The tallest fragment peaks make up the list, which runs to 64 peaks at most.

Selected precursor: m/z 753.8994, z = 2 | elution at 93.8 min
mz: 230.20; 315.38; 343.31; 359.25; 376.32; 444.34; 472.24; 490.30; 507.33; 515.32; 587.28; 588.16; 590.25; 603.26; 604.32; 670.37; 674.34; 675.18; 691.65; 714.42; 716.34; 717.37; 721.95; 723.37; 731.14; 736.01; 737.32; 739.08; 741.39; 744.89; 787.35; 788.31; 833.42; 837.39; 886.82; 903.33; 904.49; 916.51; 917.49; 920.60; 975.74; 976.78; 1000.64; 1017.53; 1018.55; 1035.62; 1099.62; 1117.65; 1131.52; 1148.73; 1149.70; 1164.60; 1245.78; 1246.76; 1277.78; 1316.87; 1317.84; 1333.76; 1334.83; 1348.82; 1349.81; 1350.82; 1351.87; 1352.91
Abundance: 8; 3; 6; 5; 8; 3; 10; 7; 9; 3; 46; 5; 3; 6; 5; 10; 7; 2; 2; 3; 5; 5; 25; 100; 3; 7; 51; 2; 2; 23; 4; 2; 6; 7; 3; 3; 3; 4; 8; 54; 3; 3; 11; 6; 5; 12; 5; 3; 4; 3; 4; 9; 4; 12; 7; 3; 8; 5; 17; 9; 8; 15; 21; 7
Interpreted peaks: a1 at 315.38 | b1 at 343.31 | y1-NH3 at 359.25 | y1 at 376.32 | a2 at 444.34 | b2 at 472.24 | y2-NH3 at 490.30 | y2 at 507.33 | b3 at 587.28 | b3 isotope at 588.16 | y3 at 670.37 | b4 at 674.34 | b4 isotope at 675.18 | parent-H2O²⁺ at 744.89 | y4 at 833.42 | b5 at 837.39 | y5 at 920.60 | b6 at 1000.64 | y6-H2O at 1017.53 | y6 at 1035.62 | b7 at 1131.52 | y7 at 1164.60
Peptide call: (tmt)-LEDSYYMK(tmt) (high, 99%)
Mods: a TMT 6/10/11-plex tag on the N-terminus and a TMT 6/10/11-plex tag on K8 | Elemental formula: C63[13C]8H109N11[15N]2O20S | Theoretical neutral mass: 1505.7842 Da | Explained intensity: 39% | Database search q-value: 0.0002 | From protein: Histidine kinase (PAPYR_3615, A0ABQ8UM18) | Protein positions: 429-436 | Species: Paratrimastix pyriformis

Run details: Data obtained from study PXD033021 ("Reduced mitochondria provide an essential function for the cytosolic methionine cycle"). Origin (species): Paratrimastix pyriformis. Sample conditions: material: cells; tmt channels: differential centrifugation subcellular fractions (LOPIT). Proteins were proteolysed with trypsin. The instrument in this experiment was Orbitrap Fusion; ions were fragmented by CID. Fragments were measured at unit resolution, so match them within 0.5 m/z.